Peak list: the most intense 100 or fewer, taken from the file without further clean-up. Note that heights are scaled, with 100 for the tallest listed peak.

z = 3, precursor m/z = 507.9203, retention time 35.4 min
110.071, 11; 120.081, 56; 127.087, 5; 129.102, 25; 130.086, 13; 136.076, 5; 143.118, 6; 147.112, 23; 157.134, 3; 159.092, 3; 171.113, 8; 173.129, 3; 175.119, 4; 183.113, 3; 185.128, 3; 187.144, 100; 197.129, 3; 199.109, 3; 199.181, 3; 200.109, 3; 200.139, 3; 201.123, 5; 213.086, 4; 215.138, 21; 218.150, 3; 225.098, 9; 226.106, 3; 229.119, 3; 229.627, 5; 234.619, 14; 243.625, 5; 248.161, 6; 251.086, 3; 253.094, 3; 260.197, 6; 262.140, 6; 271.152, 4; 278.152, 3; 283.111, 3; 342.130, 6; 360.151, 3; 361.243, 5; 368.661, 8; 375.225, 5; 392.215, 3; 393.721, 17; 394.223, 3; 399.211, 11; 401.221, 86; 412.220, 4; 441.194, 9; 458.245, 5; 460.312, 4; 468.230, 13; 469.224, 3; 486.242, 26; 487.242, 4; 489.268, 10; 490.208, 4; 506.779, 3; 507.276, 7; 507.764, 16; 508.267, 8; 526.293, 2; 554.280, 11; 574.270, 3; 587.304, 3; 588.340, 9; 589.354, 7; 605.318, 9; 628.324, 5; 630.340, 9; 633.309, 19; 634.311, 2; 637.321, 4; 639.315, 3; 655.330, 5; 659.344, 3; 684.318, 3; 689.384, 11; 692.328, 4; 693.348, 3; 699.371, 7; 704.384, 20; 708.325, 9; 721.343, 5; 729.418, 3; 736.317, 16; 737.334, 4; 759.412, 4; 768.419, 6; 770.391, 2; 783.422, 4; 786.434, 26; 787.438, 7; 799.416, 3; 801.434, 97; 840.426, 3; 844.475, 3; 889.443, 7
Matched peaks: 120.081 (immonium F), 786.434 (y7), 486.242 (b4), 129.102 (y1-H2O), 147.112 (y1), 633.309 (b5), 393.721 (y7²⁺), 736.317 (b6), 234.619 (b4-H2O²⁺), 468.230 (b4-H2O), 130.086 (y1-NH3), 399.211 (b3), 689.384 (y6), 489.268 (y4), 605.318 (a5), 708.325 (a6), 588.340 (y5), 368.661 (b6²⁺), 787.438 (y7 isotope), 889.443 (y8), 768.419 (y7-H2O), 262.140 (y2), 375.225 (y3), 243.625 (b4²⁺), 458.245 (a4), 487.242 (b4 isotope), 271.152 (b2), 412.220 (int. PTVN), 200.109 (b3²⁺), 360.151 (b6-NH3²⁺), 394.223 (y7²⁺ isotope), 574.270 (b10²⁺), 634.311 (b5 isotope)
Possible identities:
1) RNQSFCPTVNLDK, very high
Elemental formula: C64H104N20O21S | Calculated mass: 1520.7406 Da | Mass error: -1.0 ppm | Cleavages seen: 11 of 12 | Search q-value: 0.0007 | Measured neutral mass: 1520.739 Da | Stretches of unproven order: R1-N2

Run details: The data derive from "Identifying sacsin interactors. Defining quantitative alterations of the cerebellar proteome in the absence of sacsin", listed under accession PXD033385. Species listed for the study: Homo sapiens and Mus musculus. Sample details: strain: C57BL/6; material: cerebellum; genotype: wild type; extract: whole tissue lysate (8 M urea); method: Orbitrap Exploris 480. The peptides come from proteins digested with trypsin. The fragmentation method was HCD.